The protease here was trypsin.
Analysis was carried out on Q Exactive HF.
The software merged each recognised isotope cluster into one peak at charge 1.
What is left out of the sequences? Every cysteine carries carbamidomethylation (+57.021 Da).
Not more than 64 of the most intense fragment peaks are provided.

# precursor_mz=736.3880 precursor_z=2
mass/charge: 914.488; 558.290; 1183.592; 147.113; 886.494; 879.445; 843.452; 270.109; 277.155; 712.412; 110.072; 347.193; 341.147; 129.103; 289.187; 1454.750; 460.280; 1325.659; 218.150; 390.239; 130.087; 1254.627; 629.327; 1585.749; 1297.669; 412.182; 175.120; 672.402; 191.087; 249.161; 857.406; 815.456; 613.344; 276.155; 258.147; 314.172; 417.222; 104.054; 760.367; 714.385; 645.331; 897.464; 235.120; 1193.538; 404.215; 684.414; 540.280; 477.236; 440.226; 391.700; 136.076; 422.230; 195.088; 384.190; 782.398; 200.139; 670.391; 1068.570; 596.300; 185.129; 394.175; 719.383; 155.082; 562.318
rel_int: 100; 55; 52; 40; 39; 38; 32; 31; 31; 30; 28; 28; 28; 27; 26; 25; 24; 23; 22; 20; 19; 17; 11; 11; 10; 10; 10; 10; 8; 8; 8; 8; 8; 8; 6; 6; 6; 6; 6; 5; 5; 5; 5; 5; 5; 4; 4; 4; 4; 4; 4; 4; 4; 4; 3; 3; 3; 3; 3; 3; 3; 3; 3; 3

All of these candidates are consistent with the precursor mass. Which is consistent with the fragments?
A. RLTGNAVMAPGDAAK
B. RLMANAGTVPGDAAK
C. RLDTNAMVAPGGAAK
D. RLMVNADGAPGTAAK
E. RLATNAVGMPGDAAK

Best fit: A

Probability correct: 0.99
Peaks accounted for:
914.488	b(9)
558.290	y(6)
1183.592	b(12)
147.113	y(1)
886.494	a(9)
843.452	b(8)
270.109	int. PGD
712.412	b(7)
341.147	int. APGD
129.103	y(1)-H2O
289.187	y(3)
1325.659	b(14)
218.150	y(2)
130.087	y(1)-NH3
1254.627	b(13)
629.327	y(7)
1297.669	y(14)-H2O
412.182	int. PGDAA
815.456	a(8)
613.344	b(6)
104.054	imm. M
760.367	y(8)
897.464	b(9)-NH3
404.215	y(4)
684.414	a(7)
540.280	y(6)-H2O
422.230	b(8)^2+
200.139	y(2)-H2O
1068.570	b(11)
155.082	int. PG